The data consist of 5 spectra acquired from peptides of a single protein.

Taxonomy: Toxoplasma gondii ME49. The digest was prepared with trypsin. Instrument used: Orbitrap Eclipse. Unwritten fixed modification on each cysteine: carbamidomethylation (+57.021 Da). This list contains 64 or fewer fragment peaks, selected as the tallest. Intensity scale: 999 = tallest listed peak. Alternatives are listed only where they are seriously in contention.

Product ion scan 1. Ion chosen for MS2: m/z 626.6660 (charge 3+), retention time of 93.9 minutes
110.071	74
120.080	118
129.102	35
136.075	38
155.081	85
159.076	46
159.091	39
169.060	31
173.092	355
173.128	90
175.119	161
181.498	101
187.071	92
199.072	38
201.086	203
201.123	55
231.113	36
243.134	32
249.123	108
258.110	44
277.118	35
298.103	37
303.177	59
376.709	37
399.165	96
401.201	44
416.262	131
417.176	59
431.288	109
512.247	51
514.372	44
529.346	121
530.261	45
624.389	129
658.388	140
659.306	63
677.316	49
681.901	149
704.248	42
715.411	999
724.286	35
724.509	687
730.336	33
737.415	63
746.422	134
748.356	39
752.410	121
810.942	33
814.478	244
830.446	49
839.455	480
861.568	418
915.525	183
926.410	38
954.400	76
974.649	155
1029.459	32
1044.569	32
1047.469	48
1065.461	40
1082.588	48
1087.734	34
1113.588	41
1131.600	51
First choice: AEGEEDCLLHPLLLLR
Conf.: high, 99%
Identified fragments: [(110.07, "Imm-H"), (159.08, "int. EG-CO"), (169.06, "int. EG-H2O"), (173.09, "a2"), (175.12, "y1"), (187.07, "int. EG"), (201.09, "b2"), (258.11, "b3"), (431.29, "y7++"), (514.37, "y4"), (624.39, "y10++"), (681.90, "y11++"), (724.51, "y6"), (737.42, "y12-H2O++"), (746.42, "y12++"), (810.94, "y13++"), (830.45, "y14-H2O++"), (839.46, "y14++"), (861.57, "y7"), (974.65, "y8"), (1087.73, "y9")]
Likely also present: EFASLEASETVGELLQR, charge 3, m/z 626.99; its peaks: b2 277.12, y2 303.18, y3 416.26, y4 529.35, y5 658.39, b6 677.32, y6 715.41, b7 748.36, y7 814.48, y8 915.53, y9 1044.57, y10 1131.60

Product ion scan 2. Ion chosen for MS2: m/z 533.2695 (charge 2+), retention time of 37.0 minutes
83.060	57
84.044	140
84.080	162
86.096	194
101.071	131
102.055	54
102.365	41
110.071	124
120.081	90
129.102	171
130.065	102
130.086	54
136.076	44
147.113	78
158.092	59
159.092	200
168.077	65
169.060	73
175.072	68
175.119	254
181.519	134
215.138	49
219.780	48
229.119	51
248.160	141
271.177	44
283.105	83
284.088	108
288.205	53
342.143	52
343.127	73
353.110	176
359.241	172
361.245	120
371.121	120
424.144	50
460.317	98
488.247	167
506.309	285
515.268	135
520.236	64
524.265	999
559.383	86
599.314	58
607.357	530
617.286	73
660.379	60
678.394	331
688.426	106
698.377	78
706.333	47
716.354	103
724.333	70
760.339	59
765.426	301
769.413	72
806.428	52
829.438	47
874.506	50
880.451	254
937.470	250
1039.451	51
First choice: QGDSATFALR
Conf.: high, 99%
Identified fragments: [(84.04, "Imm-Q-NH3"), (86.10, "Imm-L/I"), (101.07, "a1"), (120.08, "Imm-F"), (158.09, "a2"), (168.08, "b2-H2O"), (169.06, "b2-NH3"), (175.12, "y1"), (271.18, "y2-NH3"), (283.11, "b3-H2O"), (284.09, "b3-NH3"), (288.21, "y2"), (359.24, "y3"), (371.12, "b4-NH3"), (506.31, "y4"), (524.27, "prec-H2O++"), (607.36, "y5"), (660.38, "y6-H2O"), (678.39, "y6"), (765.43, "y7"), (880.45, "y8"), (937.47, "y9")]
Likely also present: KGHEQGSWEVVLTK, charge 3, m/z 533.28; its peaks: y1 147.11, y2 248.16, y3 361.25, y4 460.32, y5 559.38, y6 688.43, b7 724.33, y7 874.51

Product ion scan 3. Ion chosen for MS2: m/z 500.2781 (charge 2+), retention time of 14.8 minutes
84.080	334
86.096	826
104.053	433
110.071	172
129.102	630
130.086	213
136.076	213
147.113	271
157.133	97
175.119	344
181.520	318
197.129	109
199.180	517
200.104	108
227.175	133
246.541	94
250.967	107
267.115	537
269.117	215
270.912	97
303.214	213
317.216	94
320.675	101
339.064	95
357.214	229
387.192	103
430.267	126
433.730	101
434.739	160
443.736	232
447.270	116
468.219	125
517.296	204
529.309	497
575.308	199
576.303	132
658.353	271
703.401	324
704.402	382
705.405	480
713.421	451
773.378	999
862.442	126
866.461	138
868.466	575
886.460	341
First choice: ILDEPEKR
Conf.: high, 99%
Identified fragments: [(84.08, "Imm-K-NH3"), (86.10, "Imm-L/I"), (175.12, "y1"), (199.18, "a2"), (227.18, "b2"), (303.21, "y2"), (320.68, "y5-H2O++"), (387.19, "y6++"), (443.74, "y7++"), (529.31, "y4"), (658.35, "y5"), (773.38, "y6"), (886.46, "y7")]

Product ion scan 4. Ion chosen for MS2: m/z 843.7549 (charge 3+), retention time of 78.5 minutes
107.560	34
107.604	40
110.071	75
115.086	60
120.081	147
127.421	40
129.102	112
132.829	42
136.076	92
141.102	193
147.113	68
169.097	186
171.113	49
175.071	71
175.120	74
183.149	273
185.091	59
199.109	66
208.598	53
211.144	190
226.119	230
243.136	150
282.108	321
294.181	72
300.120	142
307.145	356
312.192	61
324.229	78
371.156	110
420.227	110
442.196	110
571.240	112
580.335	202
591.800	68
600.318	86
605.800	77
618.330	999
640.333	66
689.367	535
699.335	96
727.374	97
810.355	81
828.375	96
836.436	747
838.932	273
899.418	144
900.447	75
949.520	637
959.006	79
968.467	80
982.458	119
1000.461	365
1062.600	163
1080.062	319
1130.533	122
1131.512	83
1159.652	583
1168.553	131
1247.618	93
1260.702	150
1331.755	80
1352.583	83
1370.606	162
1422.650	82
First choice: DSPAPQTDEKEATPILFAPTICK
Conf.: high, 99%
Identified fragments: [(120.08, "Imm-F"), (129.10, "y1-H2O"), (141.10, "int. PA-CO"), (147.11, "y1"), (169.10, "int. PA"), (171.11, "int. TP-CO"), (175.07, "a2"), (183.15, "int. PI-CO"), (185.09, "int. SP"), (199.11, "int. TP"), (211.14, "int. PI"), (226.12, "int. PQ"), (282.11, "b3-H2O"), (294.18, "int. TPI-H2O"), (300.12, "b3"), (307.15, "y2"), (312.19, "int. TPI"), (324.23, "int. PIL"), (371.16, "b4"), (420.23, "y3"), (442.20, "int. PQTD"), (571.24, "int. PQTDE"), (580.34, "y10++"), (600.32, "y5-H2O"), (618.33, "y5"), (689.37, "y6"), (699.34, "int. PQTDEK"), (836.44, "y7"), (949.52, "y8"), (959.01, "y17-NH3++"), (1062.60, "y9"), (1080.06, "y19++"), (1159.65, "y10"), (1260.70, "y11"), (1331.76, "y12"), (1352.58, "b13-H2O"), (1370.61, "b13")]

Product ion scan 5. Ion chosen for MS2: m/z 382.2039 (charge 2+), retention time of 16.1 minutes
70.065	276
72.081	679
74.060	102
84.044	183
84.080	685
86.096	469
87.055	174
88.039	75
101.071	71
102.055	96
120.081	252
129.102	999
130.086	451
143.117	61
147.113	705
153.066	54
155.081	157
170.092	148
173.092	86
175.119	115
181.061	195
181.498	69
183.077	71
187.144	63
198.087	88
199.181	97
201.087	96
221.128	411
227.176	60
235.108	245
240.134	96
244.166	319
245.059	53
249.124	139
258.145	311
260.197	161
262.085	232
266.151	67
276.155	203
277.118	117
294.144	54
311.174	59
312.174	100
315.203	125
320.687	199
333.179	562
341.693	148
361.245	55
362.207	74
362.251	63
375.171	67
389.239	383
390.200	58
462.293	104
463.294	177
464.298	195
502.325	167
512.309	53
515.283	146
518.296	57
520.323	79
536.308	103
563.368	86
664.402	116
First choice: TFAEAPK
Conf.: high, 98%
Identified fragments: [(70.07, "Imm-P"), (74.06, "a1"), (84.04, "Imm-E-H2O"), (84.08, "Imm-K-NH3"), (102.06, "Imm-E"), (120.08, "Imm-F"), (129.10, "y1-H2O"), (130.09, "y1-NH3"), (147.11, "y1"), (221.13, "a2"), (244.17, "y2"), (249.12, "b2"), (258.15, "y5++"), (315.20, "y3"), (515.28, "y5")]

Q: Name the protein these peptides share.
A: Uncharacterized protein (TGME49_234230, S8EWV4).